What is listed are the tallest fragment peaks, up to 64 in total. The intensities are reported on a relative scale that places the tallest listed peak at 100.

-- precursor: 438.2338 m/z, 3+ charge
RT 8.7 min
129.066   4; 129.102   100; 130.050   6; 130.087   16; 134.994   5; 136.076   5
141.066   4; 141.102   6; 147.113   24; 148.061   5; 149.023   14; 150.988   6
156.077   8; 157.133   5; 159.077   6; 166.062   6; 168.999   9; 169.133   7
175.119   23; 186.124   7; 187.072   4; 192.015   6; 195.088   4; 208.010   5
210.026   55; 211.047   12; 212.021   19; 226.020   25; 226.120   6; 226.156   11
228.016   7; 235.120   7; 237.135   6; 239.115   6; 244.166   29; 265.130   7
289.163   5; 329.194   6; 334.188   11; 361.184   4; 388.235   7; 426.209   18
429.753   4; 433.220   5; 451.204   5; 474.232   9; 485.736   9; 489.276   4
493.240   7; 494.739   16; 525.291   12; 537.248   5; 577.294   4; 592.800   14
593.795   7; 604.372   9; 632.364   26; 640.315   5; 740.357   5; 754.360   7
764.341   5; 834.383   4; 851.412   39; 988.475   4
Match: KPVHPNDHVNR
Confidence: firm
Not ruled out: none close
Molecular formula: C56H89N21O16 | Calculated mass: 1311.6796 Da | Error: -0.0 ppm | Matched intensity: 25% | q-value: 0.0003 | Neutral mass: 1311.680 Da | Order not fixed by the main ion series: none
Explained peaks:
mz,ion
175.119,y1
226.156,b2
289.163,y2
334.188,internal PVH
388.235,y3
426.209,y7^2
485.736,y8-H2O^2
494.739,y8^2
525.291,y4
592.800,y10^2
640.315,y5
754.360,y6
834.383,y7-NH3
851.412,y7
988.475,y8

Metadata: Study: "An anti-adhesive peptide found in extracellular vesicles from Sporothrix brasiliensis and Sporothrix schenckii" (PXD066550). Sample origin: Sporothrix sp. EVs lyophilized, bead-lysed in 8 M urea, reduced (DTT), alkylated (iodoacetamide), trypsin-digested, stage-tip desalted; nanoLC C18 90-min gradient on Orbitrap Exploris 480, DDA with HCD. The digestion used trypsin. Mass spectrometer: Orbitrap Exploris 480. Fragmentation method: HCD.